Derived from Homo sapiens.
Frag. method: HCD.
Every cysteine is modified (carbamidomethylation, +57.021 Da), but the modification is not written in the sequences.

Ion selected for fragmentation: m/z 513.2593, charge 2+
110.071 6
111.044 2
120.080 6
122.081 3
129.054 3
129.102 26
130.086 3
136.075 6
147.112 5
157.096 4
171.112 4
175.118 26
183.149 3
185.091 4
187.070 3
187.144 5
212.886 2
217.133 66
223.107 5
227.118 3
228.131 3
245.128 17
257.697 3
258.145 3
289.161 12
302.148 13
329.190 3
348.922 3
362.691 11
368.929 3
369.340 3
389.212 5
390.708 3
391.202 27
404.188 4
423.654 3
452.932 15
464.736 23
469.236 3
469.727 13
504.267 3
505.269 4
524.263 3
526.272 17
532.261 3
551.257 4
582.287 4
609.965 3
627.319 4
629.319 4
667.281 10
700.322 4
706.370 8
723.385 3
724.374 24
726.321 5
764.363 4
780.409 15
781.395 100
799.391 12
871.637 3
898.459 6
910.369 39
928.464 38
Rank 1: PFGPTHVN[Deamidated]R, 99%
Modified residues: deamidation on N8
Precursor mass error: -4.9 ppm
From protein: Radial spoke head protein 9 homolog (RSPH9, Q9H1X1)
Taxon: Homo sapiens
Observed mass: 1024.504 Da
What each peak is:
781.395: y7
217.133: a2
928.464: y8
391.202: y7++
175.118: y1
724.374: y6
464.736: y8++
526.272: y4
245.128: b2
302.148: b3
362.691: y6++
706.370: y6-H2O
120.080: imm(F)
110.071: imm(H)
389.212: y3
627.319: y5
764.363: y7-NH3
227.118: b2-H2O